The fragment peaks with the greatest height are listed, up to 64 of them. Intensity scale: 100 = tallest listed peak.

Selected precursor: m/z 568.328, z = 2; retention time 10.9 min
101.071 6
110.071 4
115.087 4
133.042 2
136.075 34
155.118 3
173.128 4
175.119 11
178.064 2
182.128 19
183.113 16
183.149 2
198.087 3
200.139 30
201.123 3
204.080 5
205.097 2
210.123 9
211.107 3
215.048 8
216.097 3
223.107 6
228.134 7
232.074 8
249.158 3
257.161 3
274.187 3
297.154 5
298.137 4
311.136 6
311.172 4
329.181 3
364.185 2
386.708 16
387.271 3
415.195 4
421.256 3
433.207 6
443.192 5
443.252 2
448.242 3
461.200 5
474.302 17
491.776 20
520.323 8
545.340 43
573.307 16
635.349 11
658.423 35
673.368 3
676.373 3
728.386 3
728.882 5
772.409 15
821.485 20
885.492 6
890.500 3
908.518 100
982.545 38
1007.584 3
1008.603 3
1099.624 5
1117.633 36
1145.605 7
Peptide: QVSYLASIVR
Confidence: 99%
Mods: none
Elemental formula: C51H86N14O15
Intensity explained: 57%
Peaks accounted for:
101.071 6 a1+
110.071 4 none
115.087 4 none
133.042 2 none
136.075 34 immonium Y
155.118 3 none
173.128 4 int(SI-CO)
175.119 11 y1+
178.064 2 none
182.128 19 none
183.113 16 int(SI-H2O)
183.149 2 none
198.087 3 none
200.139 30 a2+
201.123 3 int(SI)
204.080 5 none
205.097 2 none
210.123 9 b2-H2O+
211.107 3 b2-NH3+
215.048 8 none
216.097 3 none
223.107 6 none
228.134 7 b2+
232.074 8 none
249.158 3 none
257.161 3 y2-NH3+
274.187 3 y2+
297.154 5 b3-H2O+
298.137 4 b3-NH3+
311.136 6 none
311.172 4 none
329.181 3 none
364.185 2 int(SYL)
386.708 16 none
387.271 3 y3+
415.195 4 none
421.256 3 none
433.207 6 none
443.192 5 none
443.252 2 none
448.242 3 none
461.200 5 b4-NH3+
474.302 17 y4+
491.776 20 none
520.323 8 none
545.340 43 y5+
573.307 16 b5-H2O+
635.349 11 none
658.423 35 y6+
673.368 3 none
676.373 3 none
728.386 3 none
728.882 5 none
772.409 15 none
821.485 20 y7+
885.492 6 none
890.500 3 y8-H2O+
908.518 100 y8+
982.545 38 none
1007.584 3 y9+
1008.603 3 none
1099.624 5 none
1117.633 36 none
1145.605 7 none

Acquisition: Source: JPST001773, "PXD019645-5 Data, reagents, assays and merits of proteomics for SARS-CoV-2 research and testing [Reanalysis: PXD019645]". The proteins had been digested by trypsin. The instrument in this experiment was Orbitrap Fusion Lumos.